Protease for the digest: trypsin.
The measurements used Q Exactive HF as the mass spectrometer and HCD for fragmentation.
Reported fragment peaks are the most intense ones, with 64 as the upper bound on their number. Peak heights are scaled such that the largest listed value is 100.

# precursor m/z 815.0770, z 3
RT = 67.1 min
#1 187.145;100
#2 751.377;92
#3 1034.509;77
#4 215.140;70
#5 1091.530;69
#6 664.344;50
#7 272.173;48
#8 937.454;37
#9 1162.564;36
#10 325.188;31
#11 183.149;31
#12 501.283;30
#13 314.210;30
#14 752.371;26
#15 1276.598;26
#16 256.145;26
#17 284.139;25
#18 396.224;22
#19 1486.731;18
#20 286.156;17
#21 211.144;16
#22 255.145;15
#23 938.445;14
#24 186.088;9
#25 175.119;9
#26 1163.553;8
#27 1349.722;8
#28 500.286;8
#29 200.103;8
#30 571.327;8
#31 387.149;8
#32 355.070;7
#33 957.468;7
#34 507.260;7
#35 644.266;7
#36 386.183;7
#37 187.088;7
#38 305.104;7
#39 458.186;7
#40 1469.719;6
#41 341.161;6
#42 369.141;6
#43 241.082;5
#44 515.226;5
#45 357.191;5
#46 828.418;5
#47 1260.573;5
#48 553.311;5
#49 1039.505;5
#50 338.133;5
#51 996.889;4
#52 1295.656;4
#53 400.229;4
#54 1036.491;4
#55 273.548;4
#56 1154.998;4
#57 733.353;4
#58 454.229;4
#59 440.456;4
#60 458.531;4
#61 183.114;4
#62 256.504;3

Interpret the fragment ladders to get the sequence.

The precursor sits at m/z 815.0770 with charge 3+, so the neutral mass is 2442.209 Da.

We read the y series from the C-terminus, starting from water plus a proton (19.018):
y1 175.119: +156.101 = R
y2 272.173: +97.054 = P
y3 400.229: +128.056 = Q
y4 501.283: +101.054 = T
y5 664.344: +163.061 = Y
y6 751.377: +87.033 = S
y7 937.454: +186.077 = W
y8 1034.509: +97.055 = P
y9 1091.530: +57.021 = G
y10 1162.564: +71.034 = A
y11 1276.598: +114.034 = N
y13 1486.731: +210.133 = a gap, perhaps L/I + P
From the final y ion to the full peptide (MH+): 956.49 = a gap, not read here

b ladder, read from the N-terminal end, beginning with a proton (1.007):
b2 215.140: +214.133 = a gap, perhaps L/I + T
b3 314.210: +99.070 = V
b4 500.286: +186.076 = W
b5 571.327: +71.041 = A
b7 828.418: +257.091 = a gap, perhaps C(+57.02) + P, or E + Q
b8 957.468: +129.050 = E

Partial sequence: [214.133 Da]VWA[257.091 Da]E[210.133 Da]NAGPWSYTQPR.

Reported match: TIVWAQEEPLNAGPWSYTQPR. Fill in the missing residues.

- TI: calculated 214.132, observed 214.133
- QE: calculated 257.101, observed 257.091
- PL: calculated 210.137, observed 210.133
Peptide mass: 2442.197 Da (calculated).

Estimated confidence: 99%
Peak annotations: 175.119: y1; 183.149: internal PL-28; 186.088: internal NA; 187.145: a2; 200.103: internal AQ; 211.144: internal PL; 215.140: b2; 255.145: y2-17; 256.145: internal PW-28; 272.173: y2; 284.139: internal PW; 286.156: internal VW; 314.210: b3; 325.188: internal PLN; 341.161: internal GPW; 357.191: internal VWA; 386.183: internal WAQ; 396.224: internal PLNA; 400.229: y3; 454.229: internal EPLN; 458.186: internal AQEE; 500.286: b4; 501.283: y4; 515.226: internal WAQE; 553.311: b5-18; 571.327: b5; 664.344: y5; 751.377: y6; 828.418: b7; 937.454: y7; 957.468: b8; 1034.509: y8; 1091.530: y9; 1162.564: y10; 1276.598: y11; 1469.719: y13-17; 1486.731: y13